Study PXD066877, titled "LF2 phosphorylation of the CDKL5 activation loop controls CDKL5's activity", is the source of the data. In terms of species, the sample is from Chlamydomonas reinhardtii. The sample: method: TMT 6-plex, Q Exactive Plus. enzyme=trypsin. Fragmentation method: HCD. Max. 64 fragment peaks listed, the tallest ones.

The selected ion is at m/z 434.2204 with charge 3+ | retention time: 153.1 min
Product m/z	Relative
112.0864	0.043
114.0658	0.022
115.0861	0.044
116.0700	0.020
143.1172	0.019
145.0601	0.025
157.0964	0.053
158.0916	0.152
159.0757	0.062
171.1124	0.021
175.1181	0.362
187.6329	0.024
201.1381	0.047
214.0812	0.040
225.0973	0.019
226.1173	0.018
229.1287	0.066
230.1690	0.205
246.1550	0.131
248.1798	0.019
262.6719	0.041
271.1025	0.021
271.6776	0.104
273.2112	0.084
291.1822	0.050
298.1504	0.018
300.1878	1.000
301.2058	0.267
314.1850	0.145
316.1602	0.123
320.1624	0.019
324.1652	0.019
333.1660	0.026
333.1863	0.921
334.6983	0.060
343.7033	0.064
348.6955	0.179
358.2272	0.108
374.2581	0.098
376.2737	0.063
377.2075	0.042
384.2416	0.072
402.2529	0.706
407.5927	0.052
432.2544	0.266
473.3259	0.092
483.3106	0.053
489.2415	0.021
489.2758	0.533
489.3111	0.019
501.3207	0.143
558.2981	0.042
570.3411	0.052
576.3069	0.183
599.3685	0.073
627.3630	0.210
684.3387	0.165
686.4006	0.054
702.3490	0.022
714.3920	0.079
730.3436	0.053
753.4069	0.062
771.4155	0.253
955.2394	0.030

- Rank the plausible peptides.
  (tmt)-ATVS(ph)GSGVSAR
Confidence in the match: confident

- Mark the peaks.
  112.09 imm. R-NH3 | 145.06 int GS | 157.10 int GV | 158.09 y1-NH3 | 159.08 int SA | 175.12 y1 | 229.13 y2-NH3 | 230.17 tag ion | 246.16 y2 | 273.21 a1 | 301.21 b1 | 316.16 y3-NH3 | 333.19 y3 | 374.26 a2 | 384.24 b2-H2O | 402.25 b2 | 432.25 y4 | 473.33 a3 | 483.31 b3-H2O | 489.28 y5 | 501.32 b3 | 558.30 y6-H2O | 570.34 b4-H3PO4 | 576.31 y6 | 627.36 b5-H3PO4 | 702.35 y8-H3PO4 | 714.39 b6-H3PO4 | 771.42 b7-H3PO4